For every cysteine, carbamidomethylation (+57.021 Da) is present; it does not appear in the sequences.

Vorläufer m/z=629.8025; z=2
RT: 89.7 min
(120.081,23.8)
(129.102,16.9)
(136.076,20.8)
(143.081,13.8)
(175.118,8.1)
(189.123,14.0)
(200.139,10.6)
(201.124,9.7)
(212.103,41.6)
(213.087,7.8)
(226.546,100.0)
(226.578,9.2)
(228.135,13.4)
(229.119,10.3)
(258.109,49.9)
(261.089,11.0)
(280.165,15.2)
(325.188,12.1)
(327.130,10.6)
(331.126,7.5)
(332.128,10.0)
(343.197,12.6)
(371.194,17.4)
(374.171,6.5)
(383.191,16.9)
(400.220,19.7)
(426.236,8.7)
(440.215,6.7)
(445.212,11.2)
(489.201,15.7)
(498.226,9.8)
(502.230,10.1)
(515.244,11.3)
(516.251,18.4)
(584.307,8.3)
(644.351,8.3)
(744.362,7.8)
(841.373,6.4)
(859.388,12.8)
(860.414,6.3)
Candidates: {"AADLMELDPNIG": "99%"}
Mods: none; Formula: C53H87N13O20S; Calculated mass: 1257.5911 Da; Error: -0.5 ppm; Share of listed intensity explained: 39%; Bonds covered: 7 of 11; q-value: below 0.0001; Peptide ends: one end was not made by the enzyme; Residues whose order the peaks leave open: E6-L7, P9-N10, I11-G12
Peak assignments: 143.081 is b2; 189.123 is y2; 258.109 is b3; 325.188 is int(PNI); 327.130 is int(DPN); 343.197 is a4; 371.194 is b4; 383.191 is y4-NH3; 400.220 is y4; 440.215 is int(LDPN); 489.201 is int(DLME); 498.226 is y5-NH3; 502.230 is b5; 515.244 is y5; 744.362 is b7; 841.373 is b8-H2O; 859.388 is b8

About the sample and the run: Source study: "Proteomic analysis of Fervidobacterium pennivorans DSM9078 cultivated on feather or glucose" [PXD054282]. The sample originates from Fervidobacterium pennivorans DSM 9078. Experimental condition: strain: DSM 9078; genome: CP003260. Cleavage enzyme: trypsin. The instrument in this experiment was Orbitrap Exploris 480.